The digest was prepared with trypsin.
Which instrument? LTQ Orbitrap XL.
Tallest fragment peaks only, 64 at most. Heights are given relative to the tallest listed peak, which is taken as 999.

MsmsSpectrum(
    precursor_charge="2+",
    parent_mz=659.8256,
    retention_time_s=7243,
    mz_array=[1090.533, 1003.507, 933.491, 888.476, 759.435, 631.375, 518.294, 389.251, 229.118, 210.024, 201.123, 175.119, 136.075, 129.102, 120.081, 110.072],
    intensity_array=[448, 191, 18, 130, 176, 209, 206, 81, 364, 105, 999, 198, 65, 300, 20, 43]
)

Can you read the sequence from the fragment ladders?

Neutral mass 1317.637 Da (precursor m/z 659.8256, 2+).

y-ion series, C-terminus onward, starting at 19.018 (water plus a proton):
y1 175.119: +156.101 = R
y3 389.251: +214.132 = tentatively L/I + T, order unknown
y4 518.294: +129.043 = E
y5 631.375: +113.081 = L/I
y6 759.435: +128.060 = Q
y7 888.476: +129.041 = E
y8 1003.507: +115.031 = D
y9 1090.533: +87.026 = S
Interval from the last y ion to the full peptide (MH+): 228.11 = tentatively D + L/I, or E + V, or M + P, order unknown

That gives <gap 228.11>SDEQLE<gap 214.132>R; these steps do not settle the rest. Mass does not tell L from I, so L stands for either.

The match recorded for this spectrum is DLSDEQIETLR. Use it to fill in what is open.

DL accounts for the 228.11 gap (calc. 228.111).
TL accounts for the 214.132 gap (calc. 214.132).
The peptide's calculated mass is 1317.641 Da.

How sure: 0.99
Peaks accounted for: 175.119: y1, 201.123: a2, 229.118: b2, 389.251: y3, 518.294: y4, 631.375: y5, 759.435: y6, 888.476: y7, 1003.507: y8, 1090.533: y9